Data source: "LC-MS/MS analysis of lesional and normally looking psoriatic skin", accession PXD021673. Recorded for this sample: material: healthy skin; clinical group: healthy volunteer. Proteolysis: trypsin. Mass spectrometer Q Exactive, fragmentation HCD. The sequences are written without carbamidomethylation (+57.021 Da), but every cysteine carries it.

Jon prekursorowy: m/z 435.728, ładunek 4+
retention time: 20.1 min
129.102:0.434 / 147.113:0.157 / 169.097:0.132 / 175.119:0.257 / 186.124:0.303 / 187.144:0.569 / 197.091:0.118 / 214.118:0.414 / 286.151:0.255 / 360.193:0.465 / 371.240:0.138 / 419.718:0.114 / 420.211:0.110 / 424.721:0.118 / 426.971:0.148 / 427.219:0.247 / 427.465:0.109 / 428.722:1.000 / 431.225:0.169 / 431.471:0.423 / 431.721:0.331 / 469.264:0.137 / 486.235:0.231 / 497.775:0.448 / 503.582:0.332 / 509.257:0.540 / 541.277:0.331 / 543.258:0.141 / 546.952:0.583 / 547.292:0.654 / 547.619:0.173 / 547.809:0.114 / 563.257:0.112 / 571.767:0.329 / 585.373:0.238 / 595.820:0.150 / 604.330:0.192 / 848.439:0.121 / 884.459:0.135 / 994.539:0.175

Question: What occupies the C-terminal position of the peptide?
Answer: R = arginine.

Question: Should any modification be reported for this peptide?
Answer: Negative.

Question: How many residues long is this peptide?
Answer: 15 residues long.

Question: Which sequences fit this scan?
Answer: TLRVQGNDHSATRER
Reliability: 0.99

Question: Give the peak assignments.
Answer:
  175.12 y1
  186.12 b3^2
  187.14 a2
  286.15 y7^3
  360.19 y6^2
  371.24 b3
  419.72 y7-H2O^2
  420.21 y7-NH3^2
  428.72 y7^2
  431.23 precursor-H2O^4
  431.47 precursor-NH3^4
  431.72 precursor-NH3^4 iso1
  486.24 y8^2
  509.26 y13^3
  543.26 y9^2
  546.95 y14^3
  563.26 y10-NH3^2
  571.77 y10^2
  884.46 b8

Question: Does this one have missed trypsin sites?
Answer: 2, on the C-terminal side of R3 and R13.